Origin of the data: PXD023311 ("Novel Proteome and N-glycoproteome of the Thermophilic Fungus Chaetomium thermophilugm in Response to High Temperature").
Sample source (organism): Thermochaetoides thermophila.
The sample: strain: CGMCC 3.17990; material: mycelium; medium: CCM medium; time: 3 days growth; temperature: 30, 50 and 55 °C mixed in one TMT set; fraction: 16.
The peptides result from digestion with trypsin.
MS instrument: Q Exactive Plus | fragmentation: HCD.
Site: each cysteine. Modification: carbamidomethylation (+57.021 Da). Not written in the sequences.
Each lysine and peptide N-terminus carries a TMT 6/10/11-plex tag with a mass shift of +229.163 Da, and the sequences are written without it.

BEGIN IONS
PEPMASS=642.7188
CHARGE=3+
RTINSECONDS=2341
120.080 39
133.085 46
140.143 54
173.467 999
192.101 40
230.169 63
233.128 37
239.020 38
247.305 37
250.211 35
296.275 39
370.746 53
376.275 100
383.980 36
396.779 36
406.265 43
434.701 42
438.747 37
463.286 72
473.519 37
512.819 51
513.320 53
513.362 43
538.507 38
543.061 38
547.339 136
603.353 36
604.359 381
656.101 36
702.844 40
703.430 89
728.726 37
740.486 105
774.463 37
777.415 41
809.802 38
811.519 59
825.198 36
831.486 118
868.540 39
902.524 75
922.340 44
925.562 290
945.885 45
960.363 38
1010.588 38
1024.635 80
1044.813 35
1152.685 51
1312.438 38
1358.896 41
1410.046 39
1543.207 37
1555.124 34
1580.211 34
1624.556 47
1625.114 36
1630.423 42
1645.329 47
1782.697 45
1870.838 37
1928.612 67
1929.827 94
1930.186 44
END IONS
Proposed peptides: {"GILGGIAGGVAGAVGGNK": "very high, 99%"}
PTMs: only the fixed ones; Formula: C79[13C]8H150N22[15N]2O24; Precursor error: -6.1 ppm; Share of listed intensity explained: 35%; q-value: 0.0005; Taxon: Chaetomium thermophilum; Order not fixed by the main ion series: G1-L3, G4-I6, G16-N17
Matched peaks: 376.275 -> y1 +K, 547.339 -> y3 +GN, 604.359 -> y4 +G, 703.430 -> y5 +V, 774.463 -> y6 +A, 831.486 -> y7 +G, 902.524 -> y8 +A, 513.362 -> b3 +GIL, 740.486 -> b6 +GGI, 811.519 -> b7 +A, 868.540 -> b8 +G, 925.562 -> b9 +G, 1024.635 -> b10 +V, 1152.685 -> b12 +AG, 230.169 -> cleaved tag